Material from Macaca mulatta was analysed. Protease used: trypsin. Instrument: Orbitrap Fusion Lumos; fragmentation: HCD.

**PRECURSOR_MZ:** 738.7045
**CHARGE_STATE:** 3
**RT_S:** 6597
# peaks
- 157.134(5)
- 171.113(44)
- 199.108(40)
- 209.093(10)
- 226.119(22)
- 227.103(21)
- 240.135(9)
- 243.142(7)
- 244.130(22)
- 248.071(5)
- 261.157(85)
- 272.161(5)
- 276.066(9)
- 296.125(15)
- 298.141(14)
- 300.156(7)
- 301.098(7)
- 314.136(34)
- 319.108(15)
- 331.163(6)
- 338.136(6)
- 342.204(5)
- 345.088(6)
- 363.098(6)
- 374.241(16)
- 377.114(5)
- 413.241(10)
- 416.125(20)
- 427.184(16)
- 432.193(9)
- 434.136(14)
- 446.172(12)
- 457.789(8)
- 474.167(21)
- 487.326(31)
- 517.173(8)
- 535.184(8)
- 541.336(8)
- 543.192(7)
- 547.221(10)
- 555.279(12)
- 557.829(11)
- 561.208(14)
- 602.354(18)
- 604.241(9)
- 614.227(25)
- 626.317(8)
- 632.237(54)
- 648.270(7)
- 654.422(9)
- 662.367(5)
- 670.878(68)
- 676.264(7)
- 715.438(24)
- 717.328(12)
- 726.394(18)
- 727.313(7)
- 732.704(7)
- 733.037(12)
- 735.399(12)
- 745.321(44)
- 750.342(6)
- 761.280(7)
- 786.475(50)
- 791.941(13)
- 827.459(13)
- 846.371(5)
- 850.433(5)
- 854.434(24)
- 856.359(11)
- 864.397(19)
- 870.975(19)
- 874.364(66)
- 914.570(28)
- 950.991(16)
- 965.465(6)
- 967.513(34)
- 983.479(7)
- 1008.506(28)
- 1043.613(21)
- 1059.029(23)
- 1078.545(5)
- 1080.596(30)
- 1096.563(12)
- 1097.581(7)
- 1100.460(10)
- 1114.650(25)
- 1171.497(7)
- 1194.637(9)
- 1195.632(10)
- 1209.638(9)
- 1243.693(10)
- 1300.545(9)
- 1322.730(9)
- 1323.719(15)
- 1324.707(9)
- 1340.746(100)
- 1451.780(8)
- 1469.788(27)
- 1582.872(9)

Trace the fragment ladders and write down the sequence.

Precursor m/z 738.7045 at 3+ works out to 2213.092 Da neutral mass.

The y ladder begins at 19.018 (water plus a proton) and is read from the C-terminus:
y2 261.157: +242.139 = a gap that fits E + L/I, or K + N (order open)
y3 374.241: +113.084 = L/I
y4 487.326: +113.085 = L/I
y5 602.354: +115.028 = D
y6 715.438: +113.084 = L/I
y7 786.475: +71.037 = A
y8 914.570: +128.095 = K
y9 1043.613: +129.043 = E
y10 1114.650: +71.037 = A
y11 1243.693: +129.043 = E
y12 1340.746: +97.053 = P
y13 1469.788: +129.042 = E
y14 1582.872: +113.084 = L/I
Spacing between the final y ion and MH+: 631.23 = an unread stretch

b ladder, read from the N-terminal end, beginning with a proton (1.007):
b2 199.108: +198.101 = a gap that fits P + T (order open)
b3 314.136: +115.028 = D
b4 474.167: +160.031 = C(+57.02)
b6 632.237: +158.070 = a gap that fits A + S, or G + T (order open)
b7 745.321: +113.084 = L/I
b8 874.364: +129.043 = E
b10 1100.460: +226.096 = a gap that fits E + P (order open)
b11 1171.497: +71.037 = A
b12 1300.545: +129.048 = E

What the steps support is [198.101]DC[+57.0215][158.070]LEPEAEKALDLL[242.139]; they leave the rest open. Mass does not tell L from I, so L stands for either.

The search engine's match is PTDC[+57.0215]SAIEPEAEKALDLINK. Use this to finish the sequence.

- PT: calculated 198.100, observed 198.101
- SA: calculated 158.069, observed 158.070
- NK: calculated 242.138, observed 242.139
Whole peptide: calculated 2213.089 Da, measured 2213.092.

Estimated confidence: very high
Fragment annotation: a2 (171.113), b2 (199.108), int. EP-H2O (209.093), int. EP (227.103), y2-NH3 (244.130), int. C[+57.0215]S (248.071), y2 (261.157), int. SAI (272.161), int. DC[+57.0215] (276.066), b3-H2O (296.125), int. PEA (298.141), int. ALD (300.156), int. C[+57.0215]SA-H2O (301.098), b3 (314.136), int. C[+57.0215]SA (319.108), int. LDL (342.204), int. DC[+57.0215]S-H2O (345.088), int. DC[+57.0215]S (363.098), y3 (374.241), int. TDC[+57.0215] (377.114), int. ALDL (413.241), int. EPEA (427.184), int. C[+57.0215]SAI (432.193), int. DC[+57.0215]SA (434.136), a4 (446.172), y8^2+ (457.789), b4 (474.167), y4 (487.326), b5-H2O (543.192), int. PEAEK (555.279), y10^2+ (557.829), y5 (602.354), a6 (604.241), b6-H2O (614.227), int. PEAEKA (626.317), b6 (632.237), y12-NH3^2+ (662.367), y12^2+ (670.878), y6 (715.438), a7 (717.328), y13-H2O^2+ (726.394), b7-H2O (727.313), precursor-H2O^3+ (732.704), precursor-NH3^3+ (733.037), y13^2+ (735.399), b7 (745.321), b14^2+ (750.342), y7 (786.475), y14^2+ (791.941), y15^2+ (827.459), a8 (846.371), b8-H2O (856.359), b16^2+ (864.397), y16^2+ (870.975), b8 (874.364), y8 (914.570), y17^2+ (950.991), y18^2+ (1008.506), y9 (1043.613), y19^2+ (1059.029), b10 (1100.460), y10 (1114.650), b11 (1171.497), y11 (1243.693), b12 (1300.545), y12-H2O (1322.730), y12-NH3 (1323.719), y12 (1340.746), y13-H2O (1451.780), y13 (1469.788), y14 (1582.872)